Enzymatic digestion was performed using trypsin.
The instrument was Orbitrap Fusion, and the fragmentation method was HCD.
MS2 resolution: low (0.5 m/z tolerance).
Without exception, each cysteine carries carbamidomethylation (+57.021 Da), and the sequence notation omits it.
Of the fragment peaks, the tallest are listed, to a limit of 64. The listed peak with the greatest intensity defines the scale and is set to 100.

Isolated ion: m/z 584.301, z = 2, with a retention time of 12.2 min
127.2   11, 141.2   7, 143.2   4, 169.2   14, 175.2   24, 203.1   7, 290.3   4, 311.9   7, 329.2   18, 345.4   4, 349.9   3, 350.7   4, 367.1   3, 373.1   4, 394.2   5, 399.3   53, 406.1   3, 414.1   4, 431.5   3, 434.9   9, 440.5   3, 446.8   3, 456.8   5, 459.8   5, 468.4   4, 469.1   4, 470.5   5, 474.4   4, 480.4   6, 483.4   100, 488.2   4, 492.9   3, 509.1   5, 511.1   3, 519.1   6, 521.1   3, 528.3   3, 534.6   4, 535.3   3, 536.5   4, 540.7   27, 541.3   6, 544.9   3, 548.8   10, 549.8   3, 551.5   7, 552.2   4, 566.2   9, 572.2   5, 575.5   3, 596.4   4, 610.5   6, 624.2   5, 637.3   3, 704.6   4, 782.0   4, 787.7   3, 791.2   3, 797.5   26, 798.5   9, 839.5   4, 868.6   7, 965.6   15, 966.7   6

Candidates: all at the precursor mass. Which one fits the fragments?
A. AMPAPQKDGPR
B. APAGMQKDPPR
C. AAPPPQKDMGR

Candidate A. In terms of matched b and y ions, the counts are 15 for A, 3 for B and 5 for C.

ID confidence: 99%
Peak identities: 175.2 (y1+ or a2+), 203.1 (b2+), 329.2 (y3+), 399.3 (y7++), 434.9 (y8++), 483.4 (y9++), 548.8 (y10++), 596.4 (b6+), 797.5 (y7+), 798.5 (y7+ isotope), 839.5 (b8+), 868.6 (y8+), 965.6 (y9+), 966.7 (y9+ isotope)